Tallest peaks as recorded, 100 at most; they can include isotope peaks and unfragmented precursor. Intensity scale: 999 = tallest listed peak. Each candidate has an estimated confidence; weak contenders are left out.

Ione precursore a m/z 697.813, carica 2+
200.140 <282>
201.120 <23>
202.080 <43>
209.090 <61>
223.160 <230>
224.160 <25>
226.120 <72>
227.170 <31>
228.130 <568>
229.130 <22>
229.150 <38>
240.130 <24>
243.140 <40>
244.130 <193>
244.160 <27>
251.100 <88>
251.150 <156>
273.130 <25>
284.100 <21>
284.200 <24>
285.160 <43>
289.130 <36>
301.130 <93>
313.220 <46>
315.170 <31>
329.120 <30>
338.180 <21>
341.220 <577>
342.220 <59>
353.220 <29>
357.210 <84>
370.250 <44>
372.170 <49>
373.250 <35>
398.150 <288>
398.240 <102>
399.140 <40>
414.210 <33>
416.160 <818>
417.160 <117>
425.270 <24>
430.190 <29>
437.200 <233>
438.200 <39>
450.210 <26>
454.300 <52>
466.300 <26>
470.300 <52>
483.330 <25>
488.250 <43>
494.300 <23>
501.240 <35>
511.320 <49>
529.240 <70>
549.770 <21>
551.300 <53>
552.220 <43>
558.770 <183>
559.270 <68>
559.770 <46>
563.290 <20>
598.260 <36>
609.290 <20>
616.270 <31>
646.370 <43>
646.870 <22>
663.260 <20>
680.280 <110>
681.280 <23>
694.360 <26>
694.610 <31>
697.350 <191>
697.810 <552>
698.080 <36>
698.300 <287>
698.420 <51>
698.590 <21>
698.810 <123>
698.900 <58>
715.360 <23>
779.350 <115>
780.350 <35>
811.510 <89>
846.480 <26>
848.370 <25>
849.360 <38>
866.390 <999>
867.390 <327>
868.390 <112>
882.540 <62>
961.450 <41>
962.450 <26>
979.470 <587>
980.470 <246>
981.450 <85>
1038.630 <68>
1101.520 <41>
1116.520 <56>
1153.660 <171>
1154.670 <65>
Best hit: DYHISVQDMMR
Estimated probability: 99%
Mods: none; Formula: C58H91N17O19S2; Calculated mass: 1393.6119 Da; Share of listed intensity explained: 54%; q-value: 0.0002; From protein: ATP synthase peripheral stalk subunit b, mitochondrial (Atp5pb, P19511); Taxon: Rattus norvegicus; Cleavage: one end was not made by the enzyme; Stretches of unproven order: D1-Y2, M9-R11
Assigned peaks:
  251.100 a2
  251.150 internal-HI
  289.130 y2-NH3
  301.130 internal-YH
  338.180 internal-HIS
  398.150 b3-H2O
  416.160 b3
  417.160 b3 M+1
  430.190 internal-SVQD
  437.200 y3
  438.200 y3 M+1
  529.240 b4
  549.770 y9-H2O++
  552.220 y4
  558.770 y9++
  559.270 y9++ M+1
  559.770 y9++ M+2
  598.260 b5-H2O
  616.270 b5
  663.260 y5-NH3
  680.280 y5
  681.280 y5 M+1
  697.810 p++
  779.350 y6
  780.350 y6 M+1
  848.370 y7-H2O
  849.360 y7-NH3
  866.390 y7
  867.390 y7 M+1
  868.390 y7 M+2
  961.450 y8-H2O
  962.450 y8-H2O M+1
  979.470 y8
  980.470 y8 M+1
  1116.520 y9

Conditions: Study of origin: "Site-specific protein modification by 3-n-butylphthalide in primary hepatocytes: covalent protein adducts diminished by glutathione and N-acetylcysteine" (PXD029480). The biological material was derived from Rattus norvegicus. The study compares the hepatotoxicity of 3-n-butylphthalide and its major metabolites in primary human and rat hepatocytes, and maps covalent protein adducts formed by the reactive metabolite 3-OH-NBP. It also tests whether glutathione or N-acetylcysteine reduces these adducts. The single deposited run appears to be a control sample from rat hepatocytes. Primary rat hepatocyte proteins digested and analysed by LC-MS/MS on a Q Exactive HF-X to identify 3-OH-NBP-modified Cys, Lys and Ser sites. The protease used was trypsin. For these measurements the instrument was Q Exactive HF-X.